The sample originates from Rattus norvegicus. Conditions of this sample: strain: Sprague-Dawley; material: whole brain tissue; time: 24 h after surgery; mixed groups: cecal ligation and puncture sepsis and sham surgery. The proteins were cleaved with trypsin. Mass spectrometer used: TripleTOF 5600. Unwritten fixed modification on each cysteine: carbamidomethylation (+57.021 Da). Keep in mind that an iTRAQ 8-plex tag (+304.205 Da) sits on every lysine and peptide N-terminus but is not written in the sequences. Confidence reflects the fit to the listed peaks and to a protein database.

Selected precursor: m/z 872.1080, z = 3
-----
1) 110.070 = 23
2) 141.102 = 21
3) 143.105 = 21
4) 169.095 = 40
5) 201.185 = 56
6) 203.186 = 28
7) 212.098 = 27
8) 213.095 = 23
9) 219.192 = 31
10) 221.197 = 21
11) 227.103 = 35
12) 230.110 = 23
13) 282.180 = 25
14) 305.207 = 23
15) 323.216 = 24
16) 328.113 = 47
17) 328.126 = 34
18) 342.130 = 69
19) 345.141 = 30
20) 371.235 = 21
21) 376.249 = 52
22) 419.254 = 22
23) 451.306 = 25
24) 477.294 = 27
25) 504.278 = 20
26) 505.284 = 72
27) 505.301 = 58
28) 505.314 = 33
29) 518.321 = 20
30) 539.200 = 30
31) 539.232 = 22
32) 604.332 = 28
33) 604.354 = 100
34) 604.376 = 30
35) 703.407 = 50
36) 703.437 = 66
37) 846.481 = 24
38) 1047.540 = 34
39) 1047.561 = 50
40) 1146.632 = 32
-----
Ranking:
#1 AEVVTQDVAPNPDDPEDFPALA: highly likely, 90%
Formula: C108[13C]7H176N27[15N]O41
Monoisotopic mass: 2613.2753 Da
Error: +10.3 ppm
From protein: Intracellular hyaluronan-binding protein 4 (Habp4, A1L1K8)
Protein positions: 390-411
Neutral mass: 2613.302 Da
Explained peaks: 604.354 is b3 | 342.130 is int DPE | 703.437 is b4 | 505.301 is b2 | 376.249 is b1 | 1047.561 is b7 | 328.113 is int PDD | 1146.632 is b8 | 345.141 is int TQD | 477.294 is a2 | 282.180 is int PAL | 371.235 is y4